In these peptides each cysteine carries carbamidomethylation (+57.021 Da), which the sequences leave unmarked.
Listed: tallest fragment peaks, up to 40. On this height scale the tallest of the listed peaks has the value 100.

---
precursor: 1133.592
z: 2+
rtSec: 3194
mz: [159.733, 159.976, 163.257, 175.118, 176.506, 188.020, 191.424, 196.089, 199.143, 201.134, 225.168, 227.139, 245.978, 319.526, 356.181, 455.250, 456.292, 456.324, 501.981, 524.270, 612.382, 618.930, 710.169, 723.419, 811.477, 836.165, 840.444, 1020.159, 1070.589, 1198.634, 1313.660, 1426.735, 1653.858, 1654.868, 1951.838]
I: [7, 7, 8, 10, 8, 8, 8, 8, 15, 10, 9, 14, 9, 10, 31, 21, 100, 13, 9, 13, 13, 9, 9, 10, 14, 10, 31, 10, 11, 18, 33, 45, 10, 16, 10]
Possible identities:
#1 [+42.0106]-LAEVSANIIDQCVAQGVPLAR [0.85]
PTMs: acetylation on the N-terminus; Cleavages seen: 11 of 20; Species: Flavobacterium johnsoniae; Observed mass: 2265.169 Da; Residues the ladder does not order: L1-A2, S5-A6, N7-I8, Q11-V13, A14-Q15, G16-V17, P18-A20
Fragment assignments: y4 (456.29), y13 (1426.74), y12 (1313.66), b8 (840.44), b3 (356.18), b4 (455.25), y11 (1198.63), y15+i (1654.87), a2 (199.14), y8 (811.48), b2 (227.14), b5-H2O (524.27), y6 (612.38), y15 (1653.86), y7-NH3 (723.42), y1 (175.12)

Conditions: The sample under study is from Flavobacterium johnsoniae UW101. Experimental condition: strain: UW101; extract: SDS-PAGE gel bands, trypsin digest. Digest: trypsin. MS/MS acquired on Orbitrap Fusion Lumos.